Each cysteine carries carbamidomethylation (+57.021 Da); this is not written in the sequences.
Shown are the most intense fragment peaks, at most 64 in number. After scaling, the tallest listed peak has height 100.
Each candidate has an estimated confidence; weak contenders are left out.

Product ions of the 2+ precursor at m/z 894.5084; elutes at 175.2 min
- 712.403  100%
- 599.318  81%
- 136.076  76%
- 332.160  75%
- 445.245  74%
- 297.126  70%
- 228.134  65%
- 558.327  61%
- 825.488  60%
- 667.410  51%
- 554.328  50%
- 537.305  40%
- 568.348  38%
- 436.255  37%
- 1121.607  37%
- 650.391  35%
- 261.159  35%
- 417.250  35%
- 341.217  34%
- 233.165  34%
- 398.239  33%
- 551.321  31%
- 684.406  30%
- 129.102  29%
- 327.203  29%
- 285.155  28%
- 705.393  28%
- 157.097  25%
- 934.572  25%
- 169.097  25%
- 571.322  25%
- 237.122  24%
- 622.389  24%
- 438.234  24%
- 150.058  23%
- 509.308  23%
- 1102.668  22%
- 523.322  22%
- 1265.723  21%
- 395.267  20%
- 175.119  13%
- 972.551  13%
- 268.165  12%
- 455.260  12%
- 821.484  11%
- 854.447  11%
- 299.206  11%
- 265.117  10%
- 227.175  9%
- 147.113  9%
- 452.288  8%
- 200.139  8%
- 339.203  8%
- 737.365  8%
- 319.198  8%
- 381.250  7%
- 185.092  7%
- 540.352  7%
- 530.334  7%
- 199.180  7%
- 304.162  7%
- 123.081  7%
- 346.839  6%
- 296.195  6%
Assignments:
m/z 150.06: y1 +M
m/z 297.13: y2 +F
m/z 854.45: y7
m/z 1121.61: y10 +PGL
m/z 157.10: b2 +GV
m/z 228.13: b3 +A
m/z 327.20: b4 +V
m/z 554.33: b6 +NL
m/z 667.41: b7 +I
m/z 821.48: b9 +PG
m/z 934.57: b10 +L
m/z 1102.67: b12 +PA
m/z 1265.72: b13 +Y
m/z 537.31: b6-NH3
m/z 650.39: b7-NH3
m/z 129.10: a2
m/z 200.14: a3
m/z 299.21: a4
m/z 268.17: internal-IPG
m/z 285.16: internal-AVN
m/z 332.16: internal-PAY
m/z 339.20: internal-GLPA
m/z 341.22: internal-NLI
m/z 381.25: internal-LIPG
m/z 398.24: internal-AVNL
m/z 436.26: internal-PGLPA
m/z 445.25: internal-LPAY
m/z 558.33: internal-PAYIL
m/z 599.32: internal-PGLPAY
m/z 705.39: internal-PAYILF
m/z 136.08: imm(Y)
Candidate sequences:
1. GVAVNLIPGLPAYILFM 0.99
Share of listed intensity explained: 62%
Backbone bonds with an ion: 11 of 16
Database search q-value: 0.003
Protein's organism: Mus musculus
Termini: one end was not made by the enzyme
Stretches of unproven order: G1-V2, N5-L6, P8-G9, P11-A12

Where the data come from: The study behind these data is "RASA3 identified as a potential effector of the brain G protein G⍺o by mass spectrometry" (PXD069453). Sample: Mus musculus. Sample details: material: whole brain lysate immunoprecipitate; treatment: anti-Gαo IP, GTPγS; dose: 100 µM nucleotide; extract: gel plug in-gel tryptic digest. Enzyme used for proteolysis: trypsin. Data acquired on Q Exactive Plus.